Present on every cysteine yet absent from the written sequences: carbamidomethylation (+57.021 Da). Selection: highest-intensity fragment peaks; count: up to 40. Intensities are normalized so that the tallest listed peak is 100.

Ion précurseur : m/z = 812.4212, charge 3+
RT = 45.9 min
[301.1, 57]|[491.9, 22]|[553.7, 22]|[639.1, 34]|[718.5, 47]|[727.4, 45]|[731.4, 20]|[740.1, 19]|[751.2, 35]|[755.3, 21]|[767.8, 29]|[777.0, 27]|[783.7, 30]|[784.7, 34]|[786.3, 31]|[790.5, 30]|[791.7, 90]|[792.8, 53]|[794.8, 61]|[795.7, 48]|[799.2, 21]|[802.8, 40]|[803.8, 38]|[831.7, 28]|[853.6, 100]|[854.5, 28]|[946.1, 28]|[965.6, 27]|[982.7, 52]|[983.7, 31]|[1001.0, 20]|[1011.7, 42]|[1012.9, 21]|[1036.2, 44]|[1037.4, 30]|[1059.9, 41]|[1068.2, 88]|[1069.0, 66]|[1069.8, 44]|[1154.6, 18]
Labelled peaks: y3 = 301.1 | b8^2 = 491.9 | b12^2 = 718.5 | y13^2 = 727.4 | b13^2 or y14^2 = 791.7 | b14-18^2 = 831.7 | y8 or b7 = 853.6 | b16-18^2 = 946.1 | b8-17 = 965.6 | b8 = 982.7 | b8 isotope = 983.7 | b17^2 = 1011.7 | b18^2 = 1068.2
Ranked matches: {"CVKSQIHEPENLM(ox)PTQIIPGK": "90%"}
Mods: oxidation on M13 | Calculated monoisotopic mass: 2434.2349 Da | Precursor error: +2.8 ppm | Matched intensity: 42% | Backbone bonds with an ion: 4 of 20 | Taxon: Mus musculus

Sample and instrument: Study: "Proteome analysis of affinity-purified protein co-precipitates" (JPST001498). This sample is of Mus musculus origin. Conditions of this sample: strain: 3T3-L1; material: pre-adipocyte cells; treatment: bait: FLAG-tagged human JMJD1A; extract: tandem affinity purification (anti-FLAG then anti-JMJD1A). The proteins had been digested by trypsin. Instrument: LTQ Orbitrap Elite. Fragment tolerance: 0.5 m/z.